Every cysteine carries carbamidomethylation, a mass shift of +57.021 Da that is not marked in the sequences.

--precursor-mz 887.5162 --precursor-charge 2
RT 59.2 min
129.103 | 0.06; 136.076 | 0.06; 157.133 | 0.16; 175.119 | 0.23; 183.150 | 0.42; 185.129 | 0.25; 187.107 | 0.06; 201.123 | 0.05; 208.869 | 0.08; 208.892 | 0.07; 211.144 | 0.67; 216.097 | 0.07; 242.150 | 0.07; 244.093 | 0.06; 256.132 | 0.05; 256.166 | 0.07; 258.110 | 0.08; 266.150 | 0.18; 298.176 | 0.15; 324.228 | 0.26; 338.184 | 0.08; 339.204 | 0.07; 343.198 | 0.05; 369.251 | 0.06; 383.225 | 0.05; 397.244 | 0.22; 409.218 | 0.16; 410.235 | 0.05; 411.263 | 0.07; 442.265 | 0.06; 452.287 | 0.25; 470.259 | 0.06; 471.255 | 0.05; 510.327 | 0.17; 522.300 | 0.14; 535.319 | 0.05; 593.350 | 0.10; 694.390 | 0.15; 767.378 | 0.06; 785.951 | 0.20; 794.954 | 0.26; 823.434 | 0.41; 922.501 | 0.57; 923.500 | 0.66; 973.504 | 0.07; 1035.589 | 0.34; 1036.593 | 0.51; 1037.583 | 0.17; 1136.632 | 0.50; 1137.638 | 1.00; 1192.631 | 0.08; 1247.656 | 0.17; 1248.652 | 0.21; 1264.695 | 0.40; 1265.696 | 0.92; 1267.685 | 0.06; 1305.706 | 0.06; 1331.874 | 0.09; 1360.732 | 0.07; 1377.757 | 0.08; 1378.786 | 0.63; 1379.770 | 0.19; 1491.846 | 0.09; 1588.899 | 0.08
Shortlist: {"VSPLLQTLVETALAYR": 0.99}
PTMs: none
Molecular formula: C81H136N20O24
Monoisotopic mass: 1773.0036 Da
Precursor error: +8.0 ppm
Bond coverage: 13 of 15
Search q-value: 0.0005
Observed mass: 1773.018 Da
Ions assigned: 175.119: y(1); 338.184: y(2); 409.218: y(3); 522.300: y(4); 593.350: y(5); 694.390: y(6); 823.434: y(7); 922.501: y(8); 1035.589: y(9); 1136.632: y(10); 1264.695: y(11); 1377.757: y(12); 187.107: b(2); 397.244: b(4); 510.327: b(5); 1247.656: y(11)-NH3; 1360.732: y(12)-NH3; 785.951: y(14)-NH3^2+; 266.150: b(3)-H2O; 256.166: a(3); 369.251: a(4); 298.176: internal SPL; 324.228: internal PLL; 343.198: internal LQT; 411.263: internal SPLL; 442.265: internal QTLV; 452.287: internal PLLQ; 136.076: Y immonium; 923.500: y(8) iso1; 1248.652: y(11)-NH3 iso1

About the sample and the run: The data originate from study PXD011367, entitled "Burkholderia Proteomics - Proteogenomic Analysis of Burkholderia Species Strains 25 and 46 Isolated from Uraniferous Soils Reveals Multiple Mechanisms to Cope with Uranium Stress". Sample source (organism): Burkholderia sp. H5.7(2011). The digest was prepared with trypsin. Mass spectrometer used: Q Exactive.